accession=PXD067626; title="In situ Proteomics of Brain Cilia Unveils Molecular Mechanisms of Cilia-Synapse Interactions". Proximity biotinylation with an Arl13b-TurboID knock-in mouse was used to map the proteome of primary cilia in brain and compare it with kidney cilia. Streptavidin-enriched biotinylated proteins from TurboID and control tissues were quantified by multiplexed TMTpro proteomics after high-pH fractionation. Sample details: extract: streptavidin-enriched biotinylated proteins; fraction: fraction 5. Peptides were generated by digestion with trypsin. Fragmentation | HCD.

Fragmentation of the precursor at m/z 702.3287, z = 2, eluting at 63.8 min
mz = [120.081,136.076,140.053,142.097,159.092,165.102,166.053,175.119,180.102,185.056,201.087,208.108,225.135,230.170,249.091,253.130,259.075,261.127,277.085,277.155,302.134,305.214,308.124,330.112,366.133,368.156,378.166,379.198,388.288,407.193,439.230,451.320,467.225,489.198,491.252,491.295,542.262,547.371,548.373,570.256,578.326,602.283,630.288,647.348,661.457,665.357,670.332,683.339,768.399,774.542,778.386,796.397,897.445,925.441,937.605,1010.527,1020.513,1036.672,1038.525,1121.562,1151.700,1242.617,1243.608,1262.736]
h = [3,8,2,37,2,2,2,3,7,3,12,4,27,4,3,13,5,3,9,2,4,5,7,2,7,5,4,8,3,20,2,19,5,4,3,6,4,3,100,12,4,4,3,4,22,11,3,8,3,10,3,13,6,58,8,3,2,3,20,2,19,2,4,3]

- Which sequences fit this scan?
  #1 (+304.21)-WSSMEIM(+15.99)EA - very strong

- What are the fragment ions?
  159.092	W immonium
201.087	y2-H2O
302.134	y3-CH4SO
305.214	tag ion
366.133	y3
491.295	b1
578.326	b2
647.348	b3-H2O
665.357	b3
670.332	parent-CH4SO²⁺
768.399	a4
778.386	b4-H2O
796.397	b4
897.445	a5
925.441	b5
1010.527	a6
1020.513	b6-H2O
1038.525	b6
1121.562	b7-CH4SO